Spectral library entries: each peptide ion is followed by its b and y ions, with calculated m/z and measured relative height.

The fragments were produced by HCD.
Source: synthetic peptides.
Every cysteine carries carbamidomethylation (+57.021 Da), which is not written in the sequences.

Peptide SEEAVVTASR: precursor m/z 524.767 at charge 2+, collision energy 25
  175.119[2] y1
  217.082[61] b2
  262.151[5] y2
  267.156[1] y5²⁺
  333.188[12] y3
  346.124[29] b3
  416.730[4] y8²⁺
  417.162[41] b4
  434.236[47] y4
  516.230[22] b5
  533.304[100] y5
  615.298[5] b6
  632.373[53] y6
  703.410[45] y7
  716.346[1] b7
  832.452[58] y8

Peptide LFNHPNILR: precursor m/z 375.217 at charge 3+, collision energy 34
  175.119[15] y1
  288.203[4] y2
  306.695[5] y5²⁺
  375.224[10] y6²⁺
  401.287[5] y3
  432.246[3] y7²⁺
  505.780[2] y8²⁺
  515.330[13] y4
  612.383[100] y5
  749.442[7] y6

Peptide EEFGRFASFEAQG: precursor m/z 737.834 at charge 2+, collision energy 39
  204.098[57] y2
  259.092[41] b2
  275.135[12] y3
  406.161[5] b3
  619.283[52] b5
  766.352[14] b6
  837.389[20] b7
  924.421[59] b8
  1069.506[9] y10
  1071.489[52] b9
  1200.532[100] b10
  1216.575[9] y11
  1271.569[16] b11

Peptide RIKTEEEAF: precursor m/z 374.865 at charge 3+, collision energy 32
  166.086[100] y1
  270.192[17] b2
  314.692[5] b5²⁺
  379.214[10] b6²⁺
  398.287[10] b3
  443.735[13] b7²⁺
  479.254[6] b8²⁺
  499.335[7] b4
  628.378[7] b5
  757.420[8] b6

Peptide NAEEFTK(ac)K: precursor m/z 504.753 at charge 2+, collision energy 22
  147.113[8] y1
  186.087[67] b2
  315.130[23] b3
  317.218[6] y2
  412.213[5] y6²⁺
  418.266[16] y3
  444.173[10] b4
  447.732[17] y7²⁺
  565.334[32] y4
  591.241[3] b5
  692.289[1] b6
  694.377[56] y5
  823.420[100] y6
  862.394[1] b7
  894.457[8] y7

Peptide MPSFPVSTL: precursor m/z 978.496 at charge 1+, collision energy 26
  229.101[4] b2
  316.133[5] b3
  320.182[4] y3
  463.201[16] b4
  516.303[100] y5
  560.254[5] b5
  659.322[26] b6
  663.371[17] y6
  746.354[14] b7
  750.403[2] y7
  847.456[17] y8

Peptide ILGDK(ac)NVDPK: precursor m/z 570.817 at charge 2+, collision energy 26
  147.113[1] y1
  227.175[27] b2
  244.166[52] y2
  284.197[2] b3
  359.193[5] y3
  399.224[2] b4
  457.733[7] y8²⁺
  458.261[2] y4
  514.275[27] y9²⁺
  569.329[2] b5
  572.304[4] y5
  683.372[1] b6
  742.409[7] y6
  782.441[3] b7
  857.436[5] y7
  897.468[22] b8
  914.458[100] y8
  1027.542[12] y9

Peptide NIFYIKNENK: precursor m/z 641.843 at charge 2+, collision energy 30
  147.113[6] y1
  261.156[64] y2
  390.198[3] y3
  454.745[3] y7²⁺
  504.241[22] y4
  511.769[21] b8²⁺
  528.280[5] y8²⁺
  584.822[5] y9²⁺
  779.445[2] b6
  908.484[4] y7
  1022.531[100] b8

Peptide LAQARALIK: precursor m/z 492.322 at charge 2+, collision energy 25
  147.113[49] y1
  185.128[16] b2
  260.197[20] y2
  306.185[3] b6²⁺
  313.187[5] b3
  362.727[11] b7²⁺
  400.261[36] y7²⁺
  419.269[4] b8²⁺
  435.780[29] y8²⁺
  444.318[3] y4
  540.325[3] b5
  611.362[4] b6
  671.456[16] y6
  724.446[59] b7
  799.515[31] y7
  837.531[100] b8
  870.552[8] y8

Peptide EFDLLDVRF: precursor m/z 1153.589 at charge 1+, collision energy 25
  322.187[5] y2
  392.145[1] b3
  421.256[100] y3
  505.229[2] b4
  536.283[3] y4
  618.313[2] b5
  733.340[4] b6
  762.451[56] y6
  832.409[2] b7
  877.478[3] y7
  988.510[11] b8
  1024.546[11] y8

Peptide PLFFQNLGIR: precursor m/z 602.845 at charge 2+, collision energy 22
  175.119[16] y1
  211.144[100] b2
  288.203[4] y2
  345.224[18] y3
  358.213[39] b3
  458.309[6] y4
  497.777[16] y8²⁺
  505.281[10] b4
  554.319[8] y9²⁺
  572.352[18] y5
  633.340[8] b5
  700.410[25] y6
  747.382[2] b6
  847.478[38] y7
  860.466[4] b7
  994.547[72] y8
  1030.572[3] b9
  1107.631[11] y9

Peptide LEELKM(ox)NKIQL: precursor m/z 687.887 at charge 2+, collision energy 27
  243.134[100] b2
  260.160[83] y2
  372.177[60] b3
  373.245[11] y3
  485.261[17] b4
  501.768[13] b8²⁺
  502.302[22] y8²⁺
  558.310[39] b9²⁺
  566.823[61] y9²⁺
  615.382[13] y5
  622.339[99] b10²⁺
  631.345[68] y10²⁺
  760.391[11] b6
  762.418[22] y6
  890.513[35] y7
  1002.529[28] b8
  1003.597[27] y8
  1115.613[84] b9
  1132.639[19] y9

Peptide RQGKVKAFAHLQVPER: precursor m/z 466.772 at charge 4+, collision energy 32
  175.119[38] y1
  201.111[10] y3²⁺
  235.645[2] b4²⁺
  285.180[16] b5²⁺
  304.162[4] y2
  342.188[10] b3
  349.227[17] b6²⁺
  371.216[6] y6²⁺
  375.221[45] b10³⁺
  384.746[5] b7²⁺
  401.214[100] y3
  412.916[16] b11³⁺
  432.579[7] y11³⁺
  439.746[20] y7²⁺
  455.602[43] b12³⁺
  465.602[2] y12³⁺
  470.283[40] b4
  475.264[11] y8²⁺
  488.625[9] b13³⁺
  493.798[15] b9²⁺
  500.283[56] y4
  527.307[2] y14³⁺
  562.328[98] b10²⁺
  563.990[1] b15³⁺
  569.352[17] b5
  584.317[37] y10²⁺
  618.870[26] b11²⁺
  628.341[57] y5
  648.365[20] y11²⁺
  682.899[9] b12²⁺
  697.899[2] y12²⁺
  732.433[4] b13²⁺
  741.425[21] y6
  878.484[6] y7
  949.521[2] y8
  986.589[1] b9
  1096.590[1] y9

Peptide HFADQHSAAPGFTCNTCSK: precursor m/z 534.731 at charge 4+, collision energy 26
  147.113[3] y1
  234.145[6] y2
  285.135[9] b2
  368.662[2] b6²⁺
  385.152[8] y6²⁺
  394.175[7] y3
  412.178[6] b7²⁺
  435.676[20] y7²⁺
  447.696[11] b8²⁺
  456.542[12] b13³⁺
  471.199[19] b4
  483.215[53] b9²⁺
  495.223[18] y4
  531.741[3] b10²⁺
  560.252[100] b11²⁺
  581.583[2] b16³⁺
  599.257[6] b5
  609.266[42] y5
  633.786[37] b12²⁺
  684.310[11] b13²⁺
  764.325[2] b14²⁺
  769.297[48] y6
  870.344[19] y7
  894.385[3] b8
  965.422[15] b9